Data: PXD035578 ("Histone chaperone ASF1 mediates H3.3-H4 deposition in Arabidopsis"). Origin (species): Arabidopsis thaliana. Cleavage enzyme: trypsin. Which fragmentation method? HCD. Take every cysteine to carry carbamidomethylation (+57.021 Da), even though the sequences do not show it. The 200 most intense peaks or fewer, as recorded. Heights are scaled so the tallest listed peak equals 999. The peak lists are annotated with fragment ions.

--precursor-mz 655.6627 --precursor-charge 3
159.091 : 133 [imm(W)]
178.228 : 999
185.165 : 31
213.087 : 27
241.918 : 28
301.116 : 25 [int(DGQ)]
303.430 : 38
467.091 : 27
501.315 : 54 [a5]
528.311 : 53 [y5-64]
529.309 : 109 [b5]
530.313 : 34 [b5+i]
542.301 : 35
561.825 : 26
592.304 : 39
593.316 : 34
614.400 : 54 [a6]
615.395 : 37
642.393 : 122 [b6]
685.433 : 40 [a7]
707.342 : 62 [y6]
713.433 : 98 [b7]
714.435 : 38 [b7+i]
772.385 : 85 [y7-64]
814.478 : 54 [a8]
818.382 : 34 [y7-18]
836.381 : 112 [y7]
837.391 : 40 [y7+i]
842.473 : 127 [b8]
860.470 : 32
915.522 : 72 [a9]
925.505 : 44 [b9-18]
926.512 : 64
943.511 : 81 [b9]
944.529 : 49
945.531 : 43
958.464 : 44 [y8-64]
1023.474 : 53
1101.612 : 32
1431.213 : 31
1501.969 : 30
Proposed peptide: RTGTIIAETWEDGQM(+15.99)LK - 99%
Modified residues: oxidation on M15
Monoisotopic mass: 1963.9673 Da
Precursor mass error: -0.5 ppm
Observed mass: 1963.966 Da